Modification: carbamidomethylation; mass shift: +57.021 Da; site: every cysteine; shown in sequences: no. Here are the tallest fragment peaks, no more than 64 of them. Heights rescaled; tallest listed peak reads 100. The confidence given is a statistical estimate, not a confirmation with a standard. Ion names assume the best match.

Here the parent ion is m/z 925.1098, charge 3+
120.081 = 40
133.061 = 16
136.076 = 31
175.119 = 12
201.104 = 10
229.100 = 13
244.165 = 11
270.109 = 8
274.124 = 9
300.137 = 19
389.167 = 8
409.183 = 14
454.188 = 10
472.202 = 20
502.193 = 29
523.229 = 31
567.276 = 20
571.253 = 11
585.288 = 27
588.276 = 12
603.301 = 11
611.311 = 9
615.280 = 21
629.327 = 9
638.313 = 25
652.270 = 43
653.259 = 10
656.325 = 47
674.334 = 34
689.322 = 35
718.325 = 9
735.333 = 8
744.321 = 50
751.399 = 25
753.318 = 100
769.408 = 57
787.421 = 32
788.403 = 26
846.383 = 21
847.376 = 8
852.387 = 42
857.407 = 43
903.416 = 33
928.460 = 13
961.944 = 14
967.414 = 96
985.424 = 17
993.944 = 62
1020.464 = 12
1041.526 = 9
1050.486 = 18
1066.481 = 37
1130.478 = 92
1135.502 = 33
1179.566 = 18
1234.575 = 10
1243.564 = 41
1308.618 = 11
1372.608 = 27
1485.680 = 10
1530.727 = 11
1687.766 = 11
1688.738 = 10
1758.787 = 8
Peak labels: 175.119 (y1), 409.183 (y3), 523.229 (y4), 652.270 (y5), 753.318 (y6), 852.387 (y7), 967.414 (y8), 1130.478 (y9), 1243.564 (y10), 1372.608 (y11), 1485.680 (y12), 1687.766 (y14), 1758.787 (y15), 993.944 (y17^2), 1050.486 (y18^2), 389.167 (b4), 603.301 (b6), 674.334 (b7), 787.421 (b8), 1530.727 (b15), 588.276 (y5-CH4SO), 689.322 (y6-CH4SO), 903.416 (y8-CH4SO), 1066.481 (y9-CH4SO), 1179.566 (y10-CH4SO), 961.944 (y17-CH4SO^2), 985.424 (y17-NH3^2), 1234.575 (y22-H2O^2), 270.109 (b3-H2O), 472.202 (b5-H2O), 585.288 (b6-H2O), 656.325 (b7-H2O), 769.408 (b8-H2O), 201.104 (internal PM-CO), 229.100 (internal PM), 300.137 (internal PMA), 502.193 (internal PMASD), 615.280 (internal PMASDL), 136.076 (imm. Y)
Potential peptides:
1) GTETTLALPMASDLELYDVTENSM[Oxidation]R [90%]
Mods: oxidation on M24
Calculated mass: 2772.2834 Da
Precursor error: +8.7 ppm
Intensity explained: 72%
Source protein: Collagen alpha-1(XIV) chain (Col14a1, A6HRH1)
Residues: 437-461
Species: Rattus norvegicus

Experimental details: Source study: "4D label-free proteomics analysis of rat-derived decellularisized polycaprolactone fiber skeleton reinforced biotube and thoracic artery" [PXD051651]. The sample under study is from Rattus norvegicus. Sample details: material: decellularized polycaprolactone fiber reinforced biotube. Peptides were generated by digestion with trypsin. Precursors were fragmented using HCD; instrument: Orbitrap Fusion.